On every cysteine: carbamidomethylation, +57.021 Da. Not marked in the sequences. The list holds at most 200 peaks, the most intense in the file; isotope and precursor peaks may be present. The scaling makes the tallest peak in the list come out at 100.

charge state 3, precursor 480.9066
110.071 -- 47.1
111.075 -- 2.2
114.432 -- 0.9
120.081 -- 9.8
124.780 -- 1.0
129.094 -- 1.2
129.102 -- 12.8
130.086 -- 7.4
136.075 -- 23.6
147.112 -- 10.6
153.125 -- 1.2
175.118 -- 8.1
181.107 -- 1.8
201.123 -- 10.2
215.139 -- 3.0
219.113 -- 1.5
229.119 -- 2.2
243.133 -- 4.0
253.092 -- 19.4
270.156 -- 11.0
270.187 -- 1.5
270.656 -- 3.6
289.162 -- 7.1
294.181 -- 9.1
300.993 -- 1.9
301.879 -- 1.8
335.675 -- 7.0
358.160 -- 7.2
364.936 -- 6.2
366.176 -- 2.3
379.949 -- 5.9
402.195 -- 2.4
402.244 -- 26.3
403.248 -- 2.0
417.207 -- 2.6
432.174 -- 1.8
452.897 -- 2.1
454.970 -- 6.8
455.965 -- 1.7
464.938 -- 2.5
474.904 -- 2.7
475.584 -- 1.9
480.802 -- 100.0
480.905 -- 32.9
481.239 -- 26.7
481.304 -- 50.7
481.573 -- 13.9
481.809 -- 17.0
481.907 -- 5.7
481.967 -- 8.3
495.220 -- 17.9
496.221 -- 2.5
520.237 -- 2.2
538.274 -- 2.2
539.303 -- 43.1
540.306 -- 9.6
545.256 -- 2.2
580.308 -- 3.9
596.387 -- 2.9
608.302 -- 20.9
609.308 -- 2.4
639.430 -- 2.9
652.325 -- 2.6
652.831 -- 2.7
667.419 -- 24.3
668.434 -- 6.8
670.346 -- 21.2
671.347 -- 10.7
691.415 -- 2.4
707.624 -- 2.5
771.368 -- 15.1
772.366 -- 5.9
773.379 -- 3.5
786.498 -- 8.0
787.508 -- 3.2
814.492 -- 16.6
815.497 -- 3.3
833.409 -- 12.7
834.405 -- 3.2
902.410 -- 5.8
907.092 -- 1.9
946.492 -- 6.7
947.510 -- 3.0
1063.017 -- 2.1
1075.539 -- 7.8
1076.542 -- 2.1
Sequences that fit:
1) HDIELYMHLNR	secure
Modified residues: none; Monoisotopic mass: 1439.6980 Da; Precursor error: +0.0 ppm; Explained intensity: 57%; Backbone bonds with an ion: 10 of 10; Precursor neutral mass: 1439.698 Da
Assignments:
110.071: immonium H
111.075: immonium H 13C
136.075: immonium Y
175.118: y1+
201.123: DI-CO internal
215.139: IE-CO internal
229.119: DI internal
243.133: IE internal
253.092: b2+
270.156: y4++
270.656: y4++ 13C
289.162: y2+
335.675: y5++
358.160: DIE internal
366.176: b3+
402.244: y3+
403.248: y3+ 13C
417.207: y6++
474.904: parent-H2O+++
480.905: parent+++
481.239: parent+++ 13C
481.573: parent+++ 13C2
481.907: parent+++ 13C3
495.220: b4+
496.221: b4+ 13C
520.237: b8++
538.274: y8++
539.303: y4+
540.306: y4+ 13C
545.256: LYMH internal
580.308: a5+
608.302: b5+
609.308: b5+ 13C
652.325: y10++
652.831: y10++ 13C
670.346: y5+
671.347: y5+ 13C
771.368: b6+
772.366: b6+ 13C
833.409: y6+
834.405: y6+ 13C
902.410: b7+
946.492: y7+
1075.539: y8+
1076.542: y8+ 13C

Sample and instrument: This one is from Homo sapiens. Cleaved with trypsin. Note that fragmentation was by HCD.